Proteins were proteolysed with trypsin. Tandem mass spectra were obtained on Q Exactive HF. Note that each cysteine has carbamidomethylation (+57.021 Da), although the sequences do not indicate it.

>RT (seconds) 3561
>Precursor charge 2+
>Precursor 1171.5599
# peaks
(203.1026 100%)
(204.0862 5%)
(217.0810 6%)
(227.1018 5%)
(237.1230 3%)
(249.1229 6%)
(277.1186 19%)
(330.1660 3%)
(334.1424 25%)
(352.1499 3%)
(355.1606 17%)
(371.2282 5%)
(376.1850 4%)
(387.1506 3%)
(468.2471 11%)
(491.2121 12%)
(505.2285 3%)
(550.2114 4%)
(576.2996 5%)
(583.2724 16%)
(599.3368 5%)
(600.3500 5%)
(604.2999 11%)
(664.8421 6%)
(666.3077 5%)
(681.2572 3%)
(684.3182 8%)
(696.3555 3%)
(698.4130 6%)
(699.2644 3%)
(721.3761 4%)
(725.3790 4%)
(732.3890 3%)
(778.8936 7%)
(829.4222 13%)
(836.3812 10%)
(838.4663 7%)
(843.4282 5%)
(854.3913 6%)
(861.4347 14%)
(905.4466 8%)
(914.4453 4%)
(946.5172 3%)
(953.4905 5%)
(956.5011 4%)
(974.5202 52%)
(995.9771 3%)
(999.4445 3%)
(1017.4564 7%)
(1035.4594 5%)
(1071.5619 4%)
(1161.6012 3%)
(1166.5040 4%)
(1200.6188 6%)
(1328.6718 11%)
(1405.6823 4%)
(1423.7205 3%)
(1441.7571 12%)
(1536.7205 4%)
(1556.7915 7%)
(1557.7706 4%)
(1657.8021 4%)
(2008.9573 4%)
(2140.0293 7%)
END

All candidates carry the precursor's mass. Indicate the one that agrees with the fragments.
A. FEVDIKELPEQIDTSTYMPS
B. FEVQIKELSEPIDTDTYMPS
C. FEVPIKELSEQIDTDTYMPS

The answer is A, FEVDIKELPEQIDTSTYMPS. For the b and y ions, the match counts are 21 for A, 6 for B and 6 for C.

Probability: 99%
Fragment annotation:
203.1026	y_2
217.0810	DT internal
227.1018	PE internal
249.1229	a_2
277.1186	b_2
330.1660	IDT internal
334.1424	y_3
352.1499	STY internal
355.1606	PEQ internal
371.2282	IKE internal
376.1850	b_3
468.2471	LPEQ internal
491.2121	b_4
576.2996	a_5
583.2724	PEQID internal
604.2999	b_5
664.8421	b_11++
684.3182	PEQIDT internal
721.3761	b_12++
732.3890	b_6
778.8936	b_13++
829.4222	b_14++
843.4282	b_7-H2O
861.4347	b_7
914.4453	b_16-H2O++
946.5172	a_8
956.5011	b_8-H2O
974.5202	b_8
995.9771	b_17-H2O++
1071.5619	b_9
1200.6188	b_10
1328.6718	b_11
1423.7205	b_12-H2O
1441.7571	b_12
1556.7915	b_13
1657.8021	b_14
2008.9573	b_17
2140.0293	b_18